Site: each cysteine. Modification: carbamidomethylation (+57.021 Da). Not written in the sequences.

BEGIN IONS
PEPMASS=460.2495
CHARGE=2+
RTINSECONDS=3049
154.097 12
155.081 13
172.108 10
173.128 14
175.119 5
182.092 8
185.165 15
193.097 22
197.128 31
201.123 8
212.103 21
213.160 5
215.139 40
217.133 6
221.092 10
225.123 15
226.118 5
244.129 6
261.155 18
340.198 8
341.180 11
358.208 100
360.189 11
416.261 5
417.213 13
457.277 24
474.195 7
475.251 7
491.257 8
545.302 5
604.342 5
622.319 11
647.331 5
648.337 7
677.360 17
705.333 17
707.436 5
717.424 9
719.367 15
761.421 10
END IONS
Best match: ELGYVPNK (confidence 99%)
Modified residues: none; Molecular formula: C42H66N10O13; Calculated monoisotopic mass: 918.4811 Da; Mass error: +3.7 ppm; Intensity explained: 61%; Backbone bonds with an ion: 4 of 7; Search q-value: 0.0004; From protein: Transcriptional regulator, LacI family (SPO3684, Q5LM80); Position in protein: 49-56; Precursor neutral mass: 918.484 Da; Stretches of unproven order: E1-L2, G3-Y4, N7-K8
Ions assigned: {"y2": 261.155, "y3": 358.208, "y4": 457.277, "y6": 677.360, "y2-NH3": 244.129, "y3-H2O": 340.198, "y3-NH3": 341.180, "b2-H2O": 225.123, "a2": 215.139, "internal GY-CO": 193.097, "internal VP": 197.128, "internal PN": 212.103, "internal GY": 221.092, "internal YVP": 360.189, "internal GYVP": 417.213}

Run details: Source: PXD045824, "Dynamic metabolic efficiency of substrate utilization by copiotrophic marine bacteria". Species in the dataset: Alteromonas macleodii and Ruegeria pomeroyi DSS-3. Recorded for this sample: strain: DSS-3; material: cells; medium: acetate. The peptides come from proteins digested with trypsin. The mass spectrometer was Orbitrap Fusion.